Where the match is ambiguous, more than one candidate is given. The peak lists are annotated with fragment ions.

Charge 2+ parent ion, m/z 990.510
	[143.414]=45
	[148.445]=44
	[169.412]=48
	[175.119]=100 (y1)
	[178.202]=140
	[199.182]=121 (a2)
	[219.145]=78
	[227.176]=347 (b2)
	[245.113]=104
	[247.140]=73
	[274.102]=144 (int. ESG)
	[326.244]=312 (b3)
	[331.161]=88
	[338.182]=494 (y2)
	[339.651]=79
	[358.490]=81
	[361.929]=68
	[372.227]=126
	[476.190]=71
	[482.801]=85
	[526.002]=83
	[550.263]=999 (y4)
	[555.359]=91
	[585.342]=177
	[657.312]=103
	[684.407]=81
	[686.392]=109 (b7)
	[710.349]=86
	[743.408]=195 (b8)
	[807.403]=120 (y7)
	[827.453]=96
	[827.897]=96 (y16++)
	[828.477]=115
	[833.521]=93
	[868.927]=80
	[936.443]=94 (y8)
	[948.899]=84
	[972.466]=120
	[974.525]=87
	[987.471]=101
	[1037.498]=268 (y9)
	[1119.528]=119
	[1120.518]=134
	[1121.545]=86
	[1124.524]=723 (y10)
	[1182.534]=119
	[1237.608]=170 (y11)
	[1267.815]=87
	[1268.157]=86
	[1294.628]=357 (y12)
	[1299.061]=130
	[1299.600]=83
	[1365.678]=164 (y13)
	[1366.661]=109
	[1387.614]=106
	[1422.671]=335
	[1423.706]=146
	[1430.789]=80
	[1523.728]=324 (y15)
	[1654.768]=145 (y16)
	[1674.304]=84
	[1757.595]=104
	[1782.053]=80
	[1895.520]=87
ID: LLVMTGAGISTESGIPDYR
Reliability: almost certain, 99%
Modified residues: none
Formula: C86H142N22O29S
Calculated monoisotopic mass: 1979.0034 Da
Explained intensity: 54%
Bonds covered: 13 of 18
Neutral mass: 1979.005 Da
Order not fixed by the main ion series: T5-G6, S13-I15, P16-D17

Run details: Recorded for this sample: run type: standard. Precursor fragmentation: HCD. Origin: chemical peptide synthesis.